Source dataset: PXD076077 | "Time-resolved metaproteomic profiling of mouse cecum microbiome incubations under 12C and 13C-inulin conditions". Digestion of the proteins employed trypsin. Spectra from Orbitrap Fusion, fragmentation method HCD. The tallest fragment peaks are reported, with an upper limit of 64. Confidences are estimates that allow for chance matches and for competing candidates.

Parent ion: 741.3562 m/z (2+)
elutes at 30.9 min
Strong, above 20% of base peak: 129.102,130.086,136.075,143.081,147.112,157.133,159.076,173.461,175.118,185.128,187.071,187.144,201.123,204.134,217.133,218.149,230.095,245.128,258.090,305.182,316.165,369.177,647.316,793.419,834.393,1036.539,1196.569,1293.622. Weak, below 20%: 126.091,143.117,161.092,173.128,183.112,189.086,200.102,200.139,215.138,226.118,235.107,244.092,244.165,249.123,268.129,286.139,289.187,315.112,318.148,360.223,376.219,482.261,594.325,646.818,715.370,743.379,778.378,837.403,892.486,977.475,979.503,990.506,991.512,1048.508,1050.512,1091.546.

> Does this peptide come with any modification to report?
The answer is yes: carbamidomethylation on C4.

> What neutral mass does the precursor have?
Taking the proton mass 1.00728 off the m/z and then multiplying by 2 gives 1480.698 Da.

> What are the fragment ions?
y_1 +K 147.112, y_2 +G 204.134, y_3 +T 305.182, y_4 +A 376.219, y_6 +FA 594.325, y_8 +AQ 793.419, y_9 +V 892.486, y_11 +GS 1036.539, y_12 +C[+57.0215] 1196.569, y_13 +P 1293.622, y_13^2+ 647.316, b_2 +ST 189.086, b_3 +P 286.139, y_1-H2O 129.102, y_1-NH3 130.086, b_3-H2O 268.129, a_2 161.092, int PC[+57.0215]G 315.112

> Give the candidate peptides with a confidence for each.
STPC[+57.0215]GSVAQFAATGK
Reliability: 0.99